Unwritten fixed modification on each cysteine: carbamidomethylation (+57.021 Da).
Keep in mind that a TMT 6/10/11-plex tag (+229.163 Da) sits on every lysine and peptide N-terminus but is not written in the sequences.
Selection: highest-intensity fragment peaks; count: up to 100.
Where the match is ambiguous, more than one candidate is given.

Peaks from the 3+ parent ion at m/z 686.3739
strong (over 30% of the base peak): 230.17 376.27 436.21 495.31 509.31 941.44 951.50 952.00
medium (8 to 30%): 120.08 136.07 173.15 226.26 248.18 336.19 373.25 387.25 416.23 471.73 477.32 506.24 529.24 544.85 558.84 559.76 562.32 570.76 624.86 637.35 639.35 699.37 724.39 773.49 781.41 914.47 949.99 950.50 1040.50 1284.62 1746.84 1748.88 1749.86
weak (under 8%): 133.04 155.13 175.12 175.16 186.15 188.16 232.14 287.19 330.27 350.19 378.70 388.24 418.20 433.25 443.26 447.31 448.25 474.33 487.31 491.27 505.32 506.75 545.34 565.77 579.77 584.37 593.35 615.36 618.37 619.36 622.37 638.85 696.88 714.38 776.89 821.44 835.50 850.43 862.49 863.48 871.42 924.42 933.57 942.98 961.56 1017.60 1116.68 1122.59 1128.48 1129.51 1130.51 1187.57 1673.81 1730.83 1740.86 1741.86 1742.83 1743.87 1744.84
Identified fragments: imm(F) 120.08; imm(C(cam)) 133.04; cleaved tag 230.17; b1+ 287.19; y1+ 376.27; b3++ 387.25; a2+ 388.24; b2+ 416.23; y2+ 477.32; b5++ 509.31; b6++ 558.84; y3+ 637.35; b7++ 638.85; b7++ M+1 639.35; y4+ 724.39; b3+ 773.49; y5+ 781.41; y10++ 821.44; y6+ 941.44; b5+ 1017.60; y7+ 1040.50; b6+ 1116.68; y8+ 1187.57; y9+ 1284.62
Top hit: GEKPFVCGSCTK, almost certain, 99%
Molecular formula: C81[13C]12H152N19[15N]3O25S2
Theoretical neutral mass: 2056.1054 Da
Error: -2.7 ppm
Backbone bonds with an ion: 11 of 11
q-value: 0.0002
Protein match: Zinc finger and BTB domain-containing protein 14 (ZBTB14, O43829)
Position in protein: 385-396
Species: Homo sapiens
Order taken from the database: none

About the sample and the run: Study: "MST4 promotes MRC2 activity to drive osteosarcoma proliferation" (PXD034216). Material from Homo sapiens was analysed. Sample details: strain: SaOS-2; material: osteosarcoma cells; tmt mix: MST4 overexpression and empty vector control, three replicates each. enzyme=trypsin. Instrument: Orbitrap Fusion (fragmentation by HCD).